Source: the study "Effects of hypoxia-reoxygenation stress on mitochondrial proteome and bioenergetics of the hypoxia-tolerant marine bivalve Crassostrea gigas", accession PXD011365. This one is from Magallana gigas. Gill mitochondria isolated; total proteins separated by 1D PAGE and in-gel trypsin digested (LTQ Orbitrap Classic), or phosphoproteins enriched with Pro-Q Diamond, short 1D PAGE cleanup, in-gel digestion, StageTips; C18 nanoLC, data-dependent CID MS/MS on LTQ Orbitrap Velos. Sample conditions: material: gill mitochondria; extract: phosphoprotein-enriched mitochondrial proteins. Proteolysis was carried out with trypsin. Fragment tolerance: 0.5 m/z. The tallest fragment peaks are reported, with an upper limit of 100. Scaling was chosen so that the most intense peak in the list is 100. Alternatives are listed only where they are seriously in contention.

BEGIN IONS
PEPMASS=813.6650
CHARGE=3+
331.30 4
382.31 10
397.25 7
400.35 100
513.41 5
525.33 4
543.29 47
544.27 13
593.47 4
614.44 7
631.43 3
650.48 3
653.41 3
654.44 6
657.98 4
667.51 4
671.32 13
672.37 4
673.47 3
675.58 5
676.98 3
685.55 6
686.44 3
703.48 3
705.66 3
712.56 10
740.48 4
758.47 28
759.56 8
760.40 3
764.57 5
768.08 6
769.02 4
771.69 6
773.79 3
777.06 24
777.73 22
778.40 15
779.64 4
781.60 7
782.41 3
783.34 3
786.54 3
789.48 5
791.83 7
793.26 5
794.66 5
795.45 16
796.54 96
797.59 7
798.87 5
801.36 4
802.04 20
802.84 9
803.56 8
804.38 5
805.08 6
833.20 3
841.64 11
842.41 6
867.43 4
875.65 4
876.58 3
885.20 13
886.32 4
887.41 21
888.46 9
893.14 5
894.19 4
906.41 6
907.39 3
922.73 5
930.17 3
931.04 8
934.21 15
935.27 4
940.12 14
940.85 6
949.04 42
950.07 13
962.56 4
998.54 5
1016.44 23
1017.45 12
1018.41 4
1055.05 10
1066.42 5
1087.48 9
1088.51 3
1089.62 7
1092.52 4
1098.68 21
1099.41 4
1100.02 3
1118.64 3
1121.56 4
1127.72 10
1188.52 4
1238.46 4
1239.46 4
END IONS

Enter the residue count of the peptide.
Residue count: 21.

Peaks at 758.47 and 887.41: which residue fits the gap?
For a gap of 128.94, the match is glutamate (E), with residue mass 129.04.

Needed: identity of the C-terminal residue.
K = lysine.

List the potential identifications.
GKPTC(+57.02)EC(+57.02)EEC(+57.02)TAEESQPDSPK
Estimated confidence: near certain

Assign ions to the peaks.
- 331.30: y3
- 543.29: y5
- 671.32: y6
- 672.37: y6 13C
- 712.56: b12++
- 758.47: y7
- 759.56: y7 13C
- 777.06: b13++
- 841.64: b14++
- 885.20: b15++
- 887.41: y8
- 888.46: y8 13C
- 949.04: b16++
- 1016.44: y9
- 1017.45: y9 13C
- 1055.05: b18++
- 1087.48: y10
- 1088.51: y10 13C
- 1098.68: b19++
- 1127.72: y19++
- 1188.52: y11

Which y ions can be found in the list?
y3, y5, y6, y7, y8, y9, y10, y11 and y19.

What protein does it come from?
Zonadhesin (CGI_10017538, K1QWY3), residues 2446 to 2466; it is shared, with other genes numbering 1.

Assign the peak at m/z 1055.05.
At m/z 1055.05 the ion is b18++, which denotes the first 18 residues (GKPTCECEECTAEESQPD), charge 2+.